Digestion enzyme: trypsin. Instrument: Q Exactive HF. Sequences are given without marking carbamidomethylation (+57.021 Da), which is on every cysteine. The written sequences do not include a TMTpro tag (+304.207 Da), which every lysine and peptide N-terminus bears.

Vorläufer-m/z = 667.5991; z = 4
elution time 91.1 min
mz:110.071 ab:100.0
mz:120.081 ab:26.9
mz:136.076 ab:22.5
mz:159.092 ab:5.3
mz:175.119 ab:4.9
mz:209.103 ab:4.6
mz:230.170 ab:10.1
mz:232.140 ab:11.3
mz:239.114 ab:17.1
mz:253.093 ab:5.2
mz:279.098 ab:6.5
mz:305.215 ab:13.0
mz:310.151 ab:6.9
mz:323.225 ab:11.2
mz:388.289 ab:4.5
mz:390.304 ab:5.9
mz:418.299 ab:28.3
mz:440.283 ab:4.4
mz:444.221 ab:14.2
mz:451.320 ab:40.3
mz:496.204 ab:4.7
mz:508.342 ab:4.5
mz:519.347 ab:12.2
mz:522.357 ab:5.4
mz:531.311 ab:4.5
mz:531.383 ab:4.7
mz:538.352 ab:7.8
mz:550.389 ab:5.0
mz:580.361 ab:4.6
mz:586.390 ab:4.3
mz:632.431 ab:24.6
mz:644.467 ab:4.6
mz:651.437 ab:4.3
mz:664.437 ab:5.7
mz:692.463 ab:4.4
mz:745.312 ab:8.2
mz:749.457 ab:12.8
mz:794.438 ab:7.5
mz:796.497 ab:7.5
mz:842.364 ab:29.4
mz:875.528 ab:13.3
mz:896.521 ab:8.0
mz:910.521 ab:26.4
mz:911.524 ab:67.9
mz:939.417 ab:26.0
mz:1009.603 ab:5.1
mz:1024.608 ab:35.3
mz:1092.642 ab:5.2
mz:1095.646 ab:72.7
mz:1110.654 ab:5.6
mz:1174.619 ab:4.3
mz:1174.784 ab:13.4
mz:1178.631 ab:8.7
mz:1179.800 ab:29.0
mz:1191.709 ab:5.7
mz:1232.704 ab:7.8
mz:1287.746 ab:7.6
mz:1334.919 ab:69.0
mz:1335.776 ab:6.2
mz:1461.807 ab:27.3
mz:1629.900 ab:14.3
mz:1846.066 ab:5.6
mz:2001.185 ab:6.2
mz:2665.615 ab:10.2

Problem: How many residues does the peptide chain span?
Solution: 22 residues.

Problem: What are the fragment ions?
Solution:
m/z 110.071: imm H
m/z 120.081: imm F
m/z 136.076: imm Y
m/z 175.119: y1
m/z 232.140: y2
m/z 305.215: cleaved tag
m/z 390.304: a1
m/z 418.299: b1
m/z 444.221: y4
m/z 496.204: int(PPGED)
m/z 586.390: b3
m/z 745.312: y7
m/z 749.457: b4
m/z 842.364: y8
m/z 896.521: b5
m/z 939.417: y9
m/z 1009.603: b6
m/z 1092.642: b7-H2O
m/z 1110.654: b7
m/z 1191.709: b8-H2O
m/z 1461.807: b10
m/z 1629.900: b12

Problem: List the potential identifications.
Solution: IPAYFITVHDPAVPPGEDPDGR, confident

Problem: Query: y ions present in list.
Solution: y1, y2, y4, y7, y8 and y9.

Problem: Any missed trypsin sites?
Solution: Zero missed sites.

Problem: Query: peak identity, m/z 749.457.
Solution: The peak at m/z 749.457 is the ion b4, which here means the first 4 residues (IPAY), charge 1+.